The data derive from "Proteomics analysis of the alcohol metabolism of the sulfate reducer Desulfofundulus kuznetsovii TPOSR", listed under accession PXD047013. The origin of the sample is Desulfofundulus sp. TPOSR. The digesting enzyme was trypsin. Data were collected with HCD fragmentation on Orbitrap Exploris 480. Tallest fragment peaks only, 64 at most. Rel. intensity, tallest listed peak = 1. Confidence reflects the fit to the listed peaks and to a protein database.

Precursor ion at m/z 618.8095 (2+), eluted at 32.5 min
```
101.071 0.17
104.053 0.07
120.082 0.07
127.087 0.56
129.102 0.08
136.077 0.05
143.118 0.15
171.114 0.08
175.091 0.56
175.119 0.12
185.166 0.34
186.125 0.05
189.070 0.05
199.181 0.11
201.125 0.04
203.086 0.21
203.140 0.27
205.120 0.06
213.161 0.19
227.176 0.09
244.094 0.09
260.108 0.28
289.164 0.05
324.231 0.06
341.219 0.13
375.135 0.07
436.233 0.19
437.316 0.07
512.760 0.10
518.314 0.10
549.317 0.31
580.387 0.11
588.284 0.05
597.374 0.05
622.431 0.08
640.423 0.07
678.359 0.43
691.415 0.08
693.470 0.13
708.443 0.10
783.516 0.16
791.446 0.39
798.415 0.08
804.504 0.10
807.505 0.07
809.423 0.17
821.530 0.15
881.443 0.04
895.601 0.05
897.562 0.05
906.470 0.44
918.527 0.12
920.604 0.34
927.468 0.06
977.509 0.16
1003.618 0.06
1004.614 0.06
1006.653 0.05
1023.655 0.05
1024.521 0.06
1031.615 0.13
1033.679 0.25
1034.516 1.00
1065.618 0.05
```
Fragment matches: 175.091 is a2, 906.470 is y7, 678.359 is y5, 791.446 is y6, 549.317 is y4, 260.108 is b3, 203.086 is b2, 436.233 is y3, 977.509 is y8, 175.119 is y1, 244.094 is GAD internal, 375.135 is MGAD internal, 120.082 is immonium F, 104.053 is immonium M, 189.070 is MG internal, 289.164 is y2
Candidates, best first: {"AMGADLEIFNR": 0.99}
Calculated mass: 1235.5969 Da
Precursor mass error: +6.1 ppm
Intensity explained: 35%
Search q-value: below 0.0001
Protein: 3-phosphoshikimate 1-carboxyvinyltransferase (aroA, A0A1M6HH97)
Residues: 273-283
Observed mass: 1235.604 Da